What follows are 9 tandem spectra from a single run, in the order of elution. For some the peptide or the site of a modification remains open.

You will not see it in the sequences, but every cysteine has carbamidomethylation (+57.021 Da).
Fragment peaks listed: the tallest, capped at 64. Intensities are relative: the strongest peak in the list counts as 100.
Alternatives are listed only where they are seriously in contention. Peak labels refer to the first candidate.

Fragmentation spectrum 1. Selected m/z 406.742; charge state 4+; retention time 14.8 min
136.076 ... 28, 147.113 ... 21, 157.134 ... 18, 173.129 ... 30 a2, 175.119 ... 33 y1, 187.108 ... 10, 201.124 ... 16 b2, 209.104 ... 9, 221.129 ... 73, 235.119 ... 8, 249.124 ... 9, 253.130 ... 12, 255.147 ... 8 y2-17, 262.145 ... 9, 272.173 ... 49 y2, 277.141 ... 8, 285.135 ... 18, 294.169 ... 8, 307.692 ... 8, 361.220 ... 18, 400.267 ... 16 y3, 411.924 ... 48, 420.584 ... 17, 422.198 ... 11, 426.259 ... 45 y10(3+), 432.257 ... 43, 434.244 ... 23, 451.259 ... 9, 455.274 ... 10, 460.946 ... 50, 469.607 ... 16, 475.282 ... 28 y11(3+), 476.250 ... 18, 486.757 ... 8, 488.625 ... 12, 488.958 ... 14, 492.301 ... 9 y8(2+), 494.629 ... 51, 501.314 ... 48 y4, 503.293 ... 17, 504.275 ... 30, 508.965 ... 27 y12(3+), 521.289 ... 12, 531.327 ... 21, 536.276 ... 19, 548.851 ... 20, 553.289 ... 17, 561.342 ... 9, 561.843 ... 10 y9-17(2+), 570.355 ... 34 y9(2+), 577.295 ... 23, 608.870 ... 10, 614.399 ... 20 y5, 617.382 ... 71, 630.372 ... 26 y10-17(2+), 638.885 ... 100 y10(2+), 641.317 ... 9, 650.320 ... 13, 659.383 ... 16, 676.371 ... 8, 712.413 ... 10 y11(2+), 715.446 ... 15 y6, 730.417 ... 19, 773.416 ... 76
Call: VTFHRPK(carb)TLTKPR
Confidence in the match: 80%
Alternative assignments: (carb)-VTFHRPKTLTKPR - 5%
Too few site-determining ions to place the modification firmly.

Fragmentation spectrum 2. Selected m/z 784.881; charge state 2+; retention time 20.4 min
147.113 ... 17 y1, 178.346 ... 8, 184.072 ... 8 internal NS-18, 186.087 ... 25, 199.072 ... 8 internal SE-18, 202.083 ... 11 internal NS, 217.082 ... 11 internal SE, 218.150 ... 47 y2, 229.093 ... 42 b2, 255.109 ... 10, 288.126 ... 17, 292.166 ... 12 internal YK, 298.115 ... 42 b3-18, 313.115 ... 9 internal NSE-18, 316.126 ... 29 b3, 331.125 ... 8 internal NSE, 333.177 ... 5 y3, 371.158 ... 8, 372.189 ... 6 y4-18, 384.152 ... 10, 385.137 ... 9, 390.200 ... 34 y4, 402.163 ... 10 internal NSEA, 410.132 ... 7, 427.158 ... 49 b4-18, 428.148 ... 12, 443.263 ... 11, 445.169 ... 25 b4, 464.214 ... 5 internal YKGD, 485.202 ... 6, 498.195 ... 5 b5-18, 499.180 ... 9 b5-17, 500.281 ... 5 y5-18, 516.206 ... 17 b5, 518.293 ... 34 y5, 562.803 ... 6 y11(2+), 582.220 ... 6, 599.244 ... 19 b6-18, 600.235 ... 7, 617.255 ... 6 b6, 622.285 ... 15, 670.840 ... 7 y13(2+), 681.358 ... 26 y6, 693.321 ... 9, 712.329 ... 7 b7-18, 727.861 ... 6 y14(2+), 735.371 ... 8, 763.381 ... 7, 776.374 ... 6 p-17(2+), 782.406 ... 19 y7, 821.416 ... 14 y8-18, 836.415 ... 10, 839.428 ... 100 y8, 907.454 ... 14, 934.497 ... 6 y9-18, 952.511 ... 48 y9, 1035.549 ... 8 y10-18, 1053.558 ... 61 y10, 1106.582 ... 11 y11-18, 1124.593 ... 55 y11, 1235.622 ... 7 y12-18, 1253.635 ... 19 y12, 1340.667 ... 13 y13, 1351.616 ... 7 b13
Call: (carb)-ANSEATLGTYKGDAK
Confidence in the match: 85%
Order not shown by the fragments: none

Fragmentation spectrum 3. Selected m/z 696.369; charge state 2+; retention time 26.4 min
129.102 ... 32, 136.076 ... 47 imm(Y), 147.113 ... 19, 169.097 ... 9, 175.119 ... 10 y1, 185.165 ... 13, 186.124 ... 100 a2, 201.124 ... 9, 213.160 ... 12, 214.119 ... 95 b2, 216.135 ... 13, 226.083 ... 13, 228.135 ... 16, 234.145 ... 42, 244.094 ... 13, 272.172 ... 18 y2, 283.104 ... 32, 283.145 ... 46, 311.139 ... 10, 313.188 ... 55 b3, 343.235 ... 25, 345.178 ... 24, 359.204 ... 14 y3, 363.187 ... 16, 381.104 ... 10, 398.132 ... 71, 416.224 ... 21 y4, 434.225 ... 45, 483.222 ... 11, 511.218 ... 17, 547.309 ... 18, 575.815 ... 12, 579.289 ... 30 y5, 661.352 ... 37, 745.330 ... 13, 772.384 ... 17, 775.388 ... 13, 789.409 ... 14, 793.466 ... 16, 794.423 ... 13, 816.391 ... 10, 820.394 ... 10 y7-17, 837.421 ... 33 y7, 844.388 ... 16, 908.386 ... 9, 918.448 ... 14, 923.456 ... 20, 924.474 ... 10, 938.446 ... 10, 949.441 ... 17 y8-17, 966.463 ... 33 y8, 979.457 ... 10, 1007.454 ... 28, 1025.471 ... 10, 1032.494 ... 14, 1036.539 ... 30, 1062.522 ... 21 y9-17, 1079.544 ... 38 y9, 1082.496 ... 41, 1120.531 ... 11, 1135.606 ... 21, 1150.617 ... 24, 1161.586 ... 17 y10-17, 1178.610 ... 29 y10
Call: NVVLESK(carb)YGSPR
Confidence in the match: 90%
Order not shown by the fragments: N1-V2, S6-K7

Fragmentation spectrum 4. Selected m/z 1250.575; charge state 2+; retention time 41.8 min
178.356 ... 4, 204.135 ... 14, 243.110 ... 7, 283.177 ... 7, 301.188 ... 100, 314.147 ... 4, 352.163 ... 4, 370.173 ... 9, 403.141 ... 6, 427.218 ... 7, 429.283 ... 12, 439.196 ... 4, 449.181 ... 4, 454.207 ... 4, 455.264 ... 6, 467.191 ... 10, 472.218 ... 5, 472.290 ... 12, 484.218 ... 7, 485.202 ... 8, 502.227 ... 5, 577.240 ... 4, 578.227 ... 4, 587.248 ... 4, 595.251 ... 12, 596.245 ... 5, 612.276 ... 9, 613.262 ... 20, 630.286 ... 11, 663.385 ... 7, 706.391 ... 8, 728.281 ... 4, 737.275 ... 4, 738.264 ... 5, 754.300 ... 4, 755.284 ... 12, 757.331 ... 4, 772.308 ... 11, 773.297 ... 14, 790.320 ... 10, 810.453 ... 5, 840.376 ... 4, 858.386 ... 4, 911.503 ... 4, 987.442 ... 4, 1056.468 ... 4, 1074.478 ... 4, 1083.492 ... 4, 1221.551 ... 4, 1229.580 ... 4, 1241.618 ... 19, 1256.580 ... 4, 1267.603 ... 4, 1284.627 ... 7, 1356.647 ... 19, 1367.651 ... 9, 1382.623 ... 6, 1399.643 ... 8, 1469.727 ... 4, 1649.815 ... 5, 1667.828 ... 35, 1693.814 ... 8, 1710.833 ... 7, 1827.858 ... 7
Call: unknown

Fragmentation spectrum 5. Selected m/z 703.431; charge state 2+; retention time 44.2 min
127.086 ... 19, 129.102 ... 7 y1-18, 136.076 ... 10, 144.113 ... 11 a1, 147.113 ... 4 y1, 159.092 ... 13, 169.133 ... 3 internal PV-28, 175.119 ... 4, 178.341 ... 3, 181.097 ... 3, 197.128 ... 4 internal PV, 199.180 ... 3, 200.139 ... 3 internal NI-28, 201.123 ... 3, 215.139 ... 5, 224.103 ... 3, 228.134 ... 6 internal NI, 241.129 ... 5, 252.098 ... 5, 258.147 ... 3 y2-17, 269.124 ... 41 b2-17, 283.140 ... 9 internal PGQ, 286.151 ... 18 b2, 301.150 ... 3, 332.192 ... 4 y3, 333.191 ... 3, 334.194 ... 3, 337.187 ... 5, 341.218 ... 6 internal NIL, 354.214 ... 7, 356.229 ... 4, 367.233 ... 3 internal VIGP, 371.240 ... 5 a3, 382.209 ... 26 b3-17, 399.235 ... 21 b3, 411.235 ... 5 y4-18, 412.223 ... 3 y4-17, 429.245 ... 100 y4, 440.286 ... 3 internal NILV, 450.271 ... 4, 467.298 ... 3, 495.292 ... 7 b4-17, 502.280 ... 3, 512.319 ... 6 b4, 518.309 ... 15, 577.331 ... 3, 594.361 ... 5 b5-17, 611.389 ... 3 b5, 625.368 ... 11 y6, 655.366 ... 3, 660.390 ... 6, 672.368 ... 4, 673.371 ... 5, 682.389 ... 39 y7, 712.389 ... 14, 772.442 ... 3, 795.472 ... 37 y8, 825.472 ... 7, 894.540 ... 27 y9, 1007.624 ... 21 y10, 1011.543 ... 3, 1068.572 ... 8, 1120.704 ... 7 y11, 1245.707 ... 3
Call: K(carb)NILVIGPVPGQK
Confidence in the match: 90%
Order not shown by the fragments: K1-N2, P8-V9, G11-Q12

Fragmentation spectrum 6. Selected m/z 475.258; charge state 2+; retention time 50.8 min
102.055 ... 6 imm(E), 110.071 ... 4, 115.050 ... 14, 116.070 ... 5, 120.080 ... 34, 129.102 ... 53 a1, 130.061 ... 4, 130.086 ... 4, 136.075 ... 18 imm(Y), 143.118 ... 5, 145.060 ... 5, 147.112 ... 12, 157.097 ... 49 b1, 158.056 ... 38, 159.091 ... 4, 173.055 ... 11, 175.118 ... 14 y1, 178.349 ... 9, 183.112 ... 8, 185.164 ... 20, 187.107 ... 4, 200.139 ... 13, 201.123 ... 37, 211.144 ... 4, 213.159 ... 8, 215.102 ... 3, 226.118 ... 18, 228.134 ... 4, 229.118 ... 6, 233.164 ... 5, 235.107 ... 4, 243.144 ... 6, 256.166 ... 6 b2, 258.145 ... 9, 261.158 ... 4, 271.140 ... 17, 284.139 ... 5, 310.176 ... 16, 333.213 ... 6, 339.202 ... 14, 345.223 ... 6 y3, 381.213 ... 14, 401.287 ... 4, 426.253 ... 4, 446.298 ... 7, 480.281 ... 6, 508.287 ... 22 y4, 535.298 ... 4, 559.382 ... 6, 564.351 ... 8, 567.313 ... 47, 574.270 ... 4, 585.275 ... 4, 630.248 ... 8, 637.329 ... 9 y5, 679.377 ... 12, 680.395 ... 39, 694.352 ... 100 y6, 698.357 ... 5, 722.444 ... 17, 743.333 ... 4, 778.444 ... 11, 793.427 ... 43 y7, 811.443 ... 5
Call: (carb)-LVGEYGLR
Confidence in the match: 85%
Order not shown by the fragments: G6-L7

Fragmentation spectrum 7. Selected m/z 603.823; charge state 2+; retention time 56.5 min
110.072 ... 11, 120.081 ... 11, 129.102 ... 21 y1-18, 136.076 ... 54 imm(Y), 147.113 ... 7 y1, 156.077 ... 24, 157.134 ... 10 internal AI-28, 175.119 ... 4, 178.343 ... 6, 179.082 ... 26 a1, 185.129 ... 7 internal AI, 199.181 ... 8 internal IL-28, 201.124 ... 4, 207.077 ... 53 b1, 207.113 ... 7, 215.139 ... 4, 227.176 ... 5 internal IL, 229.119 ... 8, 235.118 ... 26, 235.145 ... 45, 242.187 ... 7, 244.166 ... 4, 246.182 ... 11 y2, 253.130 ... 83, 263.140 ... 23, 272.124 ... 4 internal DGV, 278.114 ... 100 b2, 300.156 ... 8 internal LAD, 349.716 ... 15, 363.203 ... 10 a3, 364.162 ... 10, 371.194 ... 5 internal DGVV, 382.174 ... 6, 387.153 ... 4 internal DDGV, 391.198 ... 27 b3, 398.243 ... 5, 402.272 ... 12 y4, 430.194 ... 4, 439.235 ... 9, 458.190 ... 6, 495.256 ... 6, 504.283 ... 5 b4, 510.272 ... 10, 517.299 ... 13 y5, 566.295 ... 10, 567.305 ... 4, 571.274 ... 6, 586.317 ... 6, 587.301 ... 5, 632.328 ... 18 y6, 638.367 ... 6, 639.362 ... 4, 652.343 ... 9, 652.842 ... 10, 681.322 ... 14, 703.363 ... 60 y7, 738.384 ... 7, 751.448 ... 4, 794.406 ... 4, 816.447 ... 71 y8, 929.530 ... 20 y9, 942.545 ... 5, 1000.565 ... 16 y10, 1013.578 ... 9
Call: (carb)-YAILADDGVVK
Confidence in the match: 90%
Source protein: Peroxiredoxin-2E, chloroplastic (PRXIIE, Q949U7)
Taxon: Arabidopsis thaliana
Order not shown by the fragments: G8-V9

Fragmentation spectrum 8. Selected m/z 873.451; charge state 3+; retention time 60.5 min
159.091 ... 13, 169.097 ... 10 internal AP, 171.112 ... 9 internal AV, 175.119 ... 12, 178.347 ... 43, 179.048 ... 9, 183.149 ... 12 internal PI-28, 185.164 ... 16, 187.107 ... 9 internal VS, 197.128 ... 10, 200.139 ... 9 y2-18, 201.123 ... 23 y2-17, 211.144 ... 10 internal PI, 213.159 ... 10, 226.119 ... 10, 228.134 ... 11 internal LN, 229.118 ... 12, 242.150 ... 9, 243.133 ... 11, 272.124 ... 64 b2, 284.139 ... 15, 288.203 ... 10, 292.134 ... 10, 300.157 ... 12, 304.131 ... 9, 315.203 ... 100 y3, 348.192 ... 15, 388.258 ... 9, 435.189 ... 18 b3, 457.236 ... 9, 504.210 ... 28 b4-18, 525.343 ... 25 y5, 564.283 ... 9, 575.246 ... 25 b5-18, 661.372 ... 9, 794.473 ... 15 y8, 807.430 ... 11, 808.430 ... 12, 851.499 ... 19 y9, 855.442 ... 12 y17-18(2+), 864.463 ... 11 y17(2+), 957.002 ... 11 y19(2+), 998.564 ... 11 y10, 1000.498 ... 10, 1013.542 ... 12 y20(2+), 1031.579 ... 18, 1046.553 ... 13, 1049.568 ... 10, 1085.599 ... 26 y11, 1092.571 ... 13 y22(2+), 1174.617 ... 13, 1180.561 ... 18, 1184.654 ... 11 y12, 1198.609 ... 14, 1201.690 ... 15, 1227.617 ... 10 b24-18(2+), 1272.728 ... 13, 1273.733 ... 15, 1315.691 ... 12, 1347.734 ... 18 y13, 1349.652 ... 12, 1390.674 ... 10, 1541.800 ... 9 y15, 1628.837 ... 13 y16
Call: (carb)-DIYSALNAVSGHYVSFGPTAPIPAK
Confidence in the match: 85%
Order not shown by the fragments: D1-I2, S4-A5, N7-A8, G11-H12, P18-A20, P21-I22, P23-K25

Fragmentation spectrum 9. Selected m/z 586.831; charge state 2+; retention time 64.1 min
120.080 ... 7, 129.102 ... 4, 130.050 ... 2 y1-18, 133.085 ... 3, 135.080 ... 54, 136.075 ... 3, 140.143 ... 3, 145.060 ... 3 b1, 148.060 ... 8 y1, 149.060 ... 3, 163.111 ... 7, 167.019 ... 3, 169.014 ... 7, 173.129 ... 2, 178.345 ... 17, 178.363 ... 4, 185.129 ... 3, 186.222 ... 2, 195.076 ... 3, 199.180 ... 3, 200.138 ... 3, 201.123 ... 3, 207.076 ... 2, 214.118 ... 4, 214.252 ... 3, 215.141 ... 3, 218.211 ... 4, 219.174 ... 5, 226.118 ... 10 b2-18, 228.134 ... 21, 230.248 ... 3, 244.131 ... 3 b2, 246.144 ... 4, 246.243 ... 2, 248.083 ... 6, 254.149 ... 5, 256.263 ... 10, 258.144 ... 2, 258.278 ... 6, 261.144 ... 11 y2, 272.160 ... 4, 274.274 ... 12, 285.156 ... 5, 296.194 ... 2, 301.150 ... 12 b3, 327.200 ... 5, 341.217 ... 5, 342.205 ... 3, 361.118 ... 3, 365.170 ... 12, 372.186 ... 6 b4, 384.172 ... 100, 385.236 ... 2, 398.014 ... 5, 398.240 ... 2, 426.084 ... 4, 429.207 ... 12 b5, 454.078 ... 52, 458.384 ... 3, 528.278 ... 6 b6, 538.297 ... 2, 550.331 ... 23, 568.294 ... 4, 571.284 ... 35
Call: (carb)-TVGAGVIGTILE
Confidence in the match: 40%

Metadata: The sample is from Arabidopsis thaliana. Recorded for this sample: material: whole seedlings; time: 11 days old. The proteins underwent trypsin digestion. Instrument: Orbitrap Fusion Lumos, HCD.